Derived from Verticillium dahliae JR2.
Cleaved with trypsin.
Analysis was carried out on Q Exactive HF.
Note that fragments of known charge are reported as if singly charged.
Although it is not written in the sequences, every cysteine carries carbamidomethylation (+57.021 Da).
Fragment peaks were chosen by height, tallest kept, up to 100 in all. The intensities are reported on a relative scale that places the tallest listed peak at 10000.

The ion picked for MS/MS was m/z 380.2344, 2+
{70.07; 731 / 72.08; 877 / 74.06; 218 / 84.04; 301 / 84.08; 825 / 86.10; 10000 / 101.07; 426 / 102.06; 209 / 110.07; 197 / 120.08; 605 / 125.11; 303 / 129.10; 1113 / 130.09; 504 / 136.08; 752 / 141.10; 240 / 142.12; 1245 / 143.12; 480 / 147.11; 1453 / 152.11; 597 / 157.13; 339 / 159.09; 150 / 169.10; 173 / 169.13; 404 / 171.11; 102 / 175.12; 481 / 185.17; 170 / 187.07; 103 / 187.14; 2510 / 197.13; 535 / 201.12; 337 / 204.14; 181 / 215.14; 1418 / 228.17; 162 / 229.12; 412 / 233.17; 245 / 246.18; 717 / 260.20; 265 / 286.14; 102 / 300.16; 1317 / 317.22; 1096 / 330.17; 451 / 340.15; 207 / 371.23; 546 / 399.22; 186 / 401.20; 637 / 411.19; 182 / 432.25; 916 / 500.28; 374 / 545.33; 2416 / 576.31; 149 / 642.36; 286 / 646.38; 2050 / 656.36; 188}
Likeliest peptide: LTLDAVK
Match confidence: very strong, 99%
Elemental formula: C34H62N8O11; Monoisotopic mass: 758.4538 Da; Error: +0.6 ppm
What each peak is:
ion	m/z
V immonium	72.08
T immonium	74.06
K-17 immonium	84.08
L/I immonium	86.10
y1-18	129.10
y1-17	130.09
int. AV-28	143.12
y1	147.11
int. AV	171.11
int. DA	187.07
a2	187.14
b2-18	197.13
int. LD-28	201.12
b2	215.14
y2-18	228.17
int. LD	229.12
y2	246.18
int. DAV	286.14
int. LDA	300.16
y3	317.22
int. TLD	330.17
parent-18^2	371.23
int. LDAV	399.22
int. TLDA	401.20
y4	432.25
y5	545.33
y6	646.38